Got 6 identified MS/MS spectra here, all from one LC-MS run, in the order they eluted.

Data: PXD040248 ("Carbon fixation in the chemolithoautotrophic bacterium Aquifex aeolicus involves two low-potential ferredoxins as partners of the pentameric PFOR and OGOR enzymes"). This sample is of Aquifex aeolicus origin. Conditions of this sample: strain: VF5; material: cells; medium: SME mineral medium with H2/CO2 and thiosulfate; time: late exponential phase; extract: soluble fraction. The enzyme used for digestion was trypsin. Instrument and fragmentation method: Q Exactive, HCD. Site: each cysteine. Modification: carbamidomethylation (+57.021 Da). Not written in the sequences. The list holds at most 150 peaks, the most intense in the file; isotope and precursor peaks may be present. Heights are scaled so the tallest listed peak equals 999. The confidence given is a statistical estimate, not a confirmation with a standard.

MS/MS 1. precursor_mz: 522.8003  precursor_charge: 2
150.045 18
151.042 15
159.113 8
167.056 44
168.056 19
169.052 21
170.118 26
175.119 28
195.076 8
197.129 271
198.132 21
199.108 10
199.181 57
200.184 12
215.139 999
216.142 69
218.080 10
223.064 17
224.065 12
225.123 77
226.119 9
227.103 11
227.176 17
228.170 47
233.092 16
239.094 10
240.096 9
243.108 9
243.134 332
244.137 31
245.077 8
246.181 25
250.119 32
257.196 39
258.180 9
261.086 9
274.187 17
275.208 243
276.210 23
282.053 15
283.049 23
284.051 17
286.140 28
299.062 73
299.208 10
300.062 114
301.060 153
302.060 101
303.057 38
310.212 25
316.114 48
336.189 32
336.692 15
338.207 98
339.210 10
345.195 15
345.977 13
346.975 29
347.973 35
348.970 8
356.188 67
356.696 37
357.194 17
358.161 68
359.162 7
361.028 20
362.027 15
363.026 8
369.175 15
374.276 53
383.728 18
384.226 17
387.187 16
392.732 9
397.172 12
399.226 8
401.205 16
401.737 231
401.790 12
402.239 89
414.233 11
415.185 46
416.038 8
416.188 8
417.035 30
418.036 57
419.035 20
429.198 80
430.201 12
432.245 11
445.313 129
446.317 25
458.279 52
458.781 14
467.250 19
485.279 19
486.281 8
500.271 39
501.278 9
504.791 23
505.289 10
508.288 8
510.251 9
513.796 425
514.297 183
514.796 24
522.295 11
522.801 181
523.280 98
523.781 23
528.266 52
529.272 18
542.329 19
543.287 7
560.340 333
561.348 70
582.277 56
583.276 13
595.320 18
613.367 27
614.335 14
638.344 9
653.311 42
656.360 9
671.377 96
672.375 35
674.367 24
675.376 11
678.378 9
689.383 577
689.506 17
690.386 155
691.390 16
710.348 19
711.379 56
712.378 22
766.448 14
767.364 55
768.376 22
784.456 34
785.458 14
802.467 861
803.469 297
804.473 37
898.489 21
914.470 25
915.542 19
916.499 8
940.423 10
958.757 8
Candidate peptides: {"EILEDAVKK": "99%"}
Bonds covered: 8 of 8 | Taxon: Aquifex aeolicus | Observed mass: 1043.586 Da
Marked peaks: 215.139 = a2, 802.467 = y7, 689.383 = y6, 513.796 = p-H2O++, 560.340 = y5, 243.134 = b2, 803.469 = y7 isotope, 275.208 = y2, 401.737 = y7++, 514.297 = p-H2O++ isotope, 522.801 = p++, 690.386 = y6 isotope, 445.313 = y4, 338.207 = b3-H2O, 671.377 = y6-H2O, 402.239 = y7++ isotope, 429.198 = internal LEDA, 225.123 = b2-H2O, 561.348 = y5 isotope, 216.142 = a2 isotope, 358.161 = internal LED, 199.181 = internal IL-CO, 582.277 = b5-H2O, 374.276 = y3, 458.279 = y8++, 316.114 = internal EDA, 228.170 = internal VK, 415.185 = internal EDAV, 653.311 = b6-H2O, 257.196 = y2-H2O, 804.473 = y7 2nd isotope, 672.375 = y6-H2O isotope, 784.456 = y7-H2O, 336.189 = y6-H2O++, 244.137 = b2 isotope, 286.140 = internal DAV, 446.317 = y4 isotope, 514.796 = p-H2O++ 2nd isotope, 276.210 = y2 isotope, 898.489 = b8, 542.329 = y5-H2O, 467.250 = b4-H2O, 227.176 = internal IL, 691.390 = y6 2nd isotope, 345.195 = y6++, 336.692 = y6-H2O++ isotope, 785.458 = y7-H2O isotope, 458.781 = y8++ isotope, 583.276 = b5-H2O isotope, 200.184 = internal IL-CO isotope, 430.201 = internal LEDA isotope, 414.233 = internal DAVK, 339.210 = b3-H2O isotope, 299.208 = internal AVK, 258.180 = y2-NH3, 392.732 = y7-H2O++, 416.188 = internal EDAV isotope, 245.077 = internal ED, 359.162 = internal LED isotope

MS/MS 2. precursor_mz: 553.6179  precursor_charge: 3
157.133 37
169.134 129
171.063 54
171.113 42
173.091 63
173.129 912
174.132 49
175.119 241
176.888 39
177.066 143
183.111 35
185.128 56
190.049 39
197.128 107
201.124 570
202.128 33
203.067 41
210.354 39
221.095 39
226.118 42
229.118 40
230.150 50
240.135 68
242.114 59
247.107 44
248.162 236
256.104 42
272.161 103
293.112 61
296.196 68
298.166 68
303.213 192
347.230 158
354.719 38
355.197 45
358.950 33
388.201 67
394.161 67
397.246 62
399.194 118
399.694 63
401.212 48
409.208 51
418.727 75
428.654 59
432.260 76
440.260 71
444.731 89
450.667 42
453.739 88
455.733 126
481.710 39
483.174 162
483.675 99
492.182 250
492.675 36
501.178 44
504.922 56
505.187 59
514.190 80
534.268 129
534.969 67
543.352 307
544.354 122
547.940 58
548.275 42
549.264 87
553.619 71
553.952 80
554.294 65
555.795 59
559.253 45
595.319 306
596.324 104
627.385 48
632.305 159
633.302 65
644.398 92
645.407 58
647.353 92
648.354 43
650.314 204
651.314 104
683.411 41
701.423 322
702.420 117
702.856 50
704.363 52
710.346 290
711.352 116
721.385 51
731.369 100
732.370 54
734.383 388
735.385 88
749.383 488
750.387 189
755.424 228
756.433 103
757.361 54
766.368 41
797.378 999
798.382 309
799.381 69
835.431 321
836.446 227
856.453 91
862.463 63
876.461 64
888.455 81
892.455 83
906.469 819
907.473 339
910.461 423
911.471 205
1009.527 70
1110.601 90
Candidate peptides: {"KQYETVLSDYEKR": "99%"}
Bonds covered: 9 of 12 | Taxon: Aquifex aeolicus | Observed mass: 1657.832 Da
Marked peaks: 797.378 = y6, 749.383 = b6, 910.461 = y7, 798.382 = y6 isotope, 595.319 = y4, 710.346 = y5, 175.119 = y1, 911.471 = y7 isotope, 650.314 = b5, 303.213 = y2, 750.387 = b6 isotope, 632.305 = b5-H2O, 455.733 = y7++, 399.194 = y6++, 711.352 = y5 isotope, 651.314 = b5 isotope, 596.324 = y4 isotope, 731.369 = b6-H2O, 549.264 = b4, 892.455 = y7-H2O, 553.952 = p+++ isotope, 432.260 = y3, 553.619 = p+++, 1009.527 = y8, 799.381 = y6 2nd isotope, 298.166 = y4++, 240.135 = b2-NH3, 394.161 = internal YET, 399.694 = y6++ isotope, 862.463 = b7, 555.795 = y9++, 547.940 = p-NH3+++, 732.370 = b6-H2O isotope, 757.361 = y12-NH3++, 721.385 = a6, 548.275 = p-NH3+++ isotope

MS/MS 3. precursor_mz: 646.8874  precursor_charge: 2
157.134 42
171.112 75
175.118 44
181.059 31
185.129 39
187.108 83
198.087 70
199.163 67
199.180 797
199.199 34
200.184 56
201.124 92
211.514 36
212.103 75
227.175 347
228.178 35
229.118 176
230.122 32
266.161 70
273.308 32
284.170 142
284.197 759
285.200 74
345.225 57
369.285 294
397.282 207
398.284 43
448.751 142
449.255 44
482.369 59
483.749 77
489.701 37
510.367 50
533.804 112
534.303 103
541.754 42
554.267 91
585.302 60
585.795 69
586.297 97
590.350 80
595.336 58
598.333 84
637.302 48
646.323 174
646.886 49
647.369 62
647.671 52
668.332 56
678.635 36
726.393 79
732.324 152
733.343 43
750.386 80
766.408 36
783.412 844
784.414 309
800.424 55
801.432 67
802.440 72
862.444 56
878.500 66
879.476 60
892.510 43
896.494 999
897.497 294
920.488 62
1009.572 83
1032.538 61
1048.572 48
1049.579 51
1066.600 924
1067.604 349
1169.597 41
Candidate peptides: {"LIGILGQNSLHK": "99%"}
Bonds covered: 8 of 11 | Taxon: Aquifex aeolicus | Observed mass: 1291.760 Da
Marked peaks: 896.494 = y8, 1066.600 = y10, 783.412 = y7, 199.180 = a2, 284.197 = b3, 1067.604 = y10 isotope, 227.175 = b2, 784.414 = y7 isotope, 369.285 = a4, 897.497 = y8 isotope, 397.282 = b4, 448.751 = y8++, 284.170 = y2, 533.804 = y10++, 534.303 = y10++ isotope, 201.124 = internal SL, 598.333 = y5, 1009.572 = y9, 590.350 = y11++, 726.393 = y6, 171.112 = internal IG, 285.200 = b3 isotope, 266.161 = y2-H2O, 878.500 = b9-H2O, 482.369 = a5, 200.184 = a2 isotope, 1049.579 = y10-NH3, 510.367 = b5, 646.886 = p++, 449.255 = y8++ isotope, 398.284 = b4 isotope, 228.178 = b2 isotope

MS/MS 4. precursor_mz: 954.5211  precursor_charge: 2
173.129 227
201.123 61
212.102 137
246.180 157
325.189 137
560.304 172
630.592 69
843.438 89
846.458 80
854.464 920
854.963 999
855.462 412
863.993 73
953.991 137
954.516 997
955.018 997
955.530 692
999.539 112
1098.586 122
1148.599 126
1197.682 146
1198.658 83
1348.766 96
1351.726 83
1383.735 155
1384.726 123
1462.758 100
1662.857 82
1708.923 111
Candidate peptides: {"SIPNLWVVRPADANEVK": "90%"}
Bonds covered: 5 of 16 | Taxon: Aquifex aeolicus | Observed mass: 1907.028 Da
Marked peaks: 854.963 = y15++ isotope, 954.516 = p++, 955.018 = p++ isotope, 854.464 = y15++, 855.462 = y15++ 2nd isotope, 173.129 = a2, 560.304 = y5, 246.180 = y2, 1383.735 = y12, 212.102 = internal PN, 325.189 = internal IPN, 1098.586 = y10, 1662.857 = b15, 201.123 = b2

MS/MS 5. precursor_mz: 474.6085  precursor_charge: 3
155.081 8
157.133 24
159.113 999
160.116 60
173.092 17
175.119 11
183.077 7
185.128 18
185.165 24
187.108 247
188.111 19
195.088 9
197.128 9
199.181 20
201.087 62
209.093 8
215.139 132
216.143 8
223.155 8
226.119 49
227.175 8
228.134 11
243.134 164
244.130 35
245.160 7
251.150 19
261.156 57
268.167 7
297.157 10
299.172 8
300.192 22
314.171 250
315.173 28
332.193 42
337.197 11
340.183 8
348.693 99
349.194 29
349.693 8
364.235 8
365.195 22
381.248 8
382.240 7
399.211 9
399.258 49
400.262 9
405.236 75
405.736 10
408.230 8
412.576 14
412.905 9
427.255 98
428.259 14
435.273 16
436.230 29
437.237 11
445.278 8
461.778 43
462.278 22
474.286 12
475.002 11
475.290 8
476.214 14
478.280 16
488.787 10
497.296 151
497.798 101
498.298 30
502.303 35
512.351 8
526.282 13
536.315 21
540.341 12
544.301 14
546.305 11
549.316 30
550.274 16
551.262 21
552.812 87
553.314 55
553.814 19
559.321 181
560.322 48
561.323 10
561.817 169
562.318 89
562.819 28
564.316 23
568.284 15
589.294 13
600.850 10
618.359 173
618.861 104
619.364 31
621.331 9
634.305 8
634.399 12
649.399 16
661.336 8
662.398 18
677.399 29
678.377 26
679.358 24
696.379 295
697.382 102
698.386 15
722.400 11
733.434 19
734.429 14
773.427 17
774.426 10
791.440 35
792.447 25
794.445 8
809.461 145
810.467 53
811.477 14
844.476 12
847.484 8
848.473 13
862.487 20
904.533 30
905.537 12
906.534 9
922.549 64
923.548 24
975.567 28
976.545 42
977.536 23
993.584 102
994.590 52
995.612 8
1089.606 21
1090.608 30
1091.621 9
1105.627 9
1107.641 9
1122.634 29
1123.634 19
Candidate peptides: {"SVIEALIHGGIANK": "99%"}
Bonds covered: 11 of 13 | Taxon: Aquifex aeolicus | Observed mass: 1420.804 Da
Marked peaks: 159.113 = a2, 696.379 = y7, 314.171 = internal IEA, 187.108 = b2, 559.321 = y6, 618.359 = y12++, 561.817 = y11++, 243.134 = internal IE, 497.296 = y10++, 809.461 = y8, 215.139 = internal IE-CO, 618.861 = y12++ isotope, 993.584 = y10, 697.382 = y7 isotope, 497.798 = y10++ isotope, 348.693 = y7++, 427.255 = internal IEAL, 562.318 = y11++ isotope, 552.812 = y11-H2O++, 405.236 = y8++, 922.549 = y9, 201.087 = internal EA, 160.116 = a2 isotope, 261.156 = y2, 553.314 = y11-H2O++ isotope, 810.467 = y8 isotope, 994.590 = y10 isotope, 560.322 = y6 isotope, 461.778 = y9++, 332.193 = y3, 244.130 = y2-NH3, 502.303 = y5, 619.364 = y12++ 2nd isotope, 498.298 = y10++ 2nd isotope, 1122.634 = y11, 349.194 = y7++ isotope, 315.173 = internal IEA isotope, 562.819 = y11++ 2nd isotope, 157.133 = internal AL-CO, 923.548 = y9 isotope, 679.358 = y7-NH3, 977.536 = b10, 462.278 = y9++ isotope, 300.192 = b3, 365.195 = internal IHGG, 199.181 = internal LI-CO, 188.111 = b2 isotope, 553.814 = y11-H2O++ 2nd isotope, 251.150 = internal IH, 1123.634 = y11 isotope, 185.128 = internal AL, 173.092 = internal EA-CO, 435.273 = internal ALIH, 698.386 = y7 2nd isotope, 412.576 = y12+++, 428.259 = internal IEAL isotope, 811.477 = y8 2nd isotope, 228.134 = internal GGI, 561.323 = y6 2nd isotope, 405.736 = y8++ isotope, 488.787 = y10-NH3++, 195.088 = internal HG, 445.278 = y4, 340.183 = y7-NH3++, 349.693 = y7++ 2nd isotope, 364.235 = internal LIH, 216.143 = internal IE-CO isotope, 223.155 = internal IH-CO, 299.172 = internal IAN, 227.175 = internal LI, 183.077 = internal EA-H2O

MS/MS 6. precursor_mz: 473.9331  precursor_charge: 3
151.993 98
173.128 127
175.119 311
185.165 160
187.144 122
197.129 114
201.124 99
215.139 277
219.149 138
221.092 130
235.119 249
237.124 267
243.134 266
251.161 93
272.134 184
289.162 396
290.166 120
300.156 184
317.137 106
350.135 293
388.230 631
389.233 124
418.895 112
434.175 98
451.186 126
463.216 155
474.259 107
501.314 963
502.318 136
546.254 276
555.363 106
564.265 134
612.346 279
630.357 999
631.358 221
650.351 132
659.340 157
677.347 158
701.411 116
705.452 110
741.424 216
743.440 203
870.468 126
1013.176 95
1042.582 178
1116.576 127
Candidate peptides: {"ITYGELLELVNR": "99%"}
Bonds covered: 9 of 11 | Taxon: Aquifex aeolicus | Observed mass: 1418.777 Da
Marked peaks: 630.357 = y5, 501.314 = y4, 388.230 = y3, 289.162 = y2, 175.119 = y1, 350.135 = internal YGE, 612.346 = y5-H2O, 215.139 = b2, 546.254 = b5-H2O, 243.134 = internal EL, 631.358 = y5 isotope, 743.440 = y6, 272.134 = y2-NH3, 300.156 = internal GEL, 1042.582 = y9, 677.347 = b6, 659.340 = b6-H2O, 463.216 = internal YGEL, 502.318 = y4 isotope, 564.265 = b5, 221.092 = internal YG, 451.186 = internal TYGE, 389.233 = y3 isotope, 187.144 = a2, 290.166 = y2 isotope, 197.129 = b2-H2O, 251.161 = y4++